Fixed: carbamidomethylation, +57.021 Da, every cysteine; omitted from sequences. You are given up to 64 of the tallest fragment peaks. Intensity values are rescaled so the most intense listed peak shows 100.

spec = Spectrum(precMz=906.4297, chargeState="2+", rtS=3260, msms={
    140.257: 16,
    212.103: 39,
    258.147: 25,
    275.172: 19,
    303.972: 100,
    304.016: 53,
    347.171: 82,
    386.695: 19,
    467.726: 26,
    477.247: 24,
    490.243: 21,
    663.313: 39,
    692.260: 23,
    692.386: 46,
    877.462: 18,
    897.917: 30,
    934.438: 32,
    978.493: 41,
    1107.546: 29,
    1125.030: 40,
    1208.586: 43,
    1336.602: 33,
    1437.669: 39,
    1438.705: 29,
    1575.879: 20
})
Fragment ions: 275.172: y2 +QK; 477.247: y4 +AM; 663.313: y6 +GE; 877.462: y8 +TL; 978.493: y9 +T; 1107.546: y10 +E; 1208.586: y11 +T; 1437.669: y13 +TQ; 212.103: b3 +GPG; 258.147: y2-NH3; 897.917: precursor-NH3^2
Best candidate: GPGYTQTETTLGEAMQK
Match confidence: very high, 99%
Modified residues: none
Molecular formula: C76H122N20O29S
Source protein: SH3 domain-containing GRB2-like 2a, endophilin A1 (sh3gl2a, Q803T6)
Position in protein: 83-99
Species: Danio rerio
Residues whose order the peaks leave open: G1-G3, T5-Q6, T10-L11, G12-E13, A14-M15, Q16-K17

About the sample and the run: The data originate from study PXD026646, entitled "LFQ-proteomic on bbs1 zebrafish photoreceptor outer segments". Sample organism: Danio rerio. Recorded for this sample: material: photoreceptor outer segments (retina); genotype: wild type sibling; time: adult, 5 months; extract: sucrose gradient enriched outer segments. The protease here was trypsin. Instrument: Q Exactive HF (fragmentation by HCD).